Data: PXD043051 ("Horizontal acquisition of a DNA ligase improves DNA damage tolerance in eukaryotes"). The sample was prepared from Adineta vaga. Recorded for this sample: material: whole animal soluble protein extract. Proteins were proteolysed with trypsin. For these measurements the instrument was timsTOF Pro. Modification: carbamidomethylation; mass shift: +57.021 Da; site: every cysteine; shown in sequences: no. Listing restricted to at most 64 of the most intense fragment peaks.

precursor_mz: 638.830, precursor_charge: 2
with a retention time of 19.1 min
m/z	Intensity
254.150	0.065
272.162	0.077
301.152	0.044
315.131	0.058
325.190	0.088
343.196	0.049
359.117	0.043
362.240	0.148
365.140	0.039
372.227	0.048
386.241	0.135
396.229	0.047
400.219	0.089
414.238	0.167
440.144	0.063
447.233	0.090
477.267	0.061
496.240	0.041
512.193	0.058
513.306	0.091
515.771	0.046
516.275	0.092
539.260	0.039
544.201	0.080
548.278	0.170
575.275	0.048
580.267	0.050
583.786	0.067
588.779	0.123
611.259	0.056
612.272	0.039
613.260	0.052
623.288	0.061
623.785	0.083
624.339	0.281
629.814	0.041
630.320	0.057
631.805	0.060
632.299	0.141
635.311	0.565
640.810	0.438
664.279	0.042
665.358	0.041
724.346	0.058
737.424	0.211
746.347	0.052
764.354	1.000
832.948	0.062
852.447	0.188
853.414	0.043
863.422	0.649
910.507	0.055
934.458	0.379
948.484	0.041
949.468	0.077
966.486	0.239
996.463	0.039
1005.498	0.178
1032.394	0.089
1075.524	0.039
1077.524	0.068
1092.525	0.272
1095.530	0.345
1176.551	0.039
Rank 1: ALSAAVESTGQSR
Confidence: 0.99
Next best: none
Modified residues: none
Share of listed intensity explained: 54%
Cleavage: one end was not made by the enzyme
Order not shown by the fragments: A1-L2, G10-R13
Peaks accounted for:
  764.354 y7
  863.422 y8
  635.311 y6
  934.458 y9
  624.339 b7-H2O
  1092.525 y11
  1005.498 y10
  548.278 y5
  414.238 b5
  386.241 a5
  513.306 b6
  447.233 y4
  325.190 b4-H2O
  272.162 b3
  254.150 b3-H2O
  630.320 p-NH3 2+
  746.347 y7-H2O
  343.196 b4
  396.229 b5-H2O
  629.814 p-H2O 2+